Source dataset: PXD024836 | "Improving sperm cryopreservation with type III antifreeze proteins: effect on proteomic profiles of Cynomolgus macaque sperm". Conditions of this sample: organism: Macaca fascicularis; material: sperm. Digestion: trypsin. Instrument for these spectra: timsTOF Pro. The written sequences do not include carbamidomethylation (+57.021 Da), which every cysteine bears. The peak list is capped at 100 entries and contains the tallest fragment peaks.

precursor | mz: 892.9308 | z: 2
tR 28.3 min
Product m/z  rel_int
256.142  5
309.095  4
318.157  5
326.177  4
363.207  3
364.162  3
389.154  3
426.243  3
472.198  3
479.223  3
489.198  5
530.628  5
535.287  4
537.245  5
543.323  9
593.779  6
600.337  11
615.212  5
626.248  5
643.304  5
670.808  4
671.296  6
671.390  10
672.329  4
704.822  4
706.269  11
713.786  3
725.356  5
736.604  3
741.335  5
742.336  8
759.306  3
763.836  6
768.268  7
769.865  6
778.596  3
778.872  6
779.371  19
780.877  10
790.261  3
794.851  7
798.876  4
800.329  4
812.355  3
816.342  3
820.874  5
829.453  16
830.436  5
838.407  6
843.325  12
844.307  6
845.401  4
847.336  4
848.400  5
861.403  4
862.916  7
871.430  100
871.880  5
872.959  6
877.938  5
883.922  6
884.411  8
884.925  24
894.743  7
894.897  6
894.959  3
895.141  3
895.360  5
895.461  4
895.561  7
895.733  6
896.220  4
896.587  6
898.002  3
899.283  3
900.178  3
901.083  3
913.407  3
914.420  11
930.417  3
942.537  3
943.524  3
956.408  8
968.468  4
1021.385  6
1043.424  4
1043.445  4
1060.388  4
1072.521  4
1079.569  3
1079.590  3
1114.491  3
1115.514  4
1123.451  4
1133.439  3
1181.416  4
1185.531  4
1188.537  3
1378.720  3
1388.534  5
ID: GK(+43.01)CTTDHISAAGPWLK
Confidence in the match: tentative, 60%
Alternative assignments: (+43.01)-GKCTTDHISAAGPWLK, speculative, 30%
Peak annotations (first sequence): b3 at 389.154 | b4-H2O at 472.198 | y4 at 543.323 | y5 at 600.337 | y6 at 671.390 | b6 at 706.269 | y14-H2O^2 at 769.865 | y14^2 at 778.872 | y8 at 829.453 | b7 at 843.325 | parent-H2O^2 at 883.922 | parent-NH3^2 at 884.411 | y9 at 942.537 | b8 at 956.408 | b9 at 1043.445 | y10 at 1079.590 | b10 at 1114.491 | b11 at 1185.531 | y13-H2O at 1378.720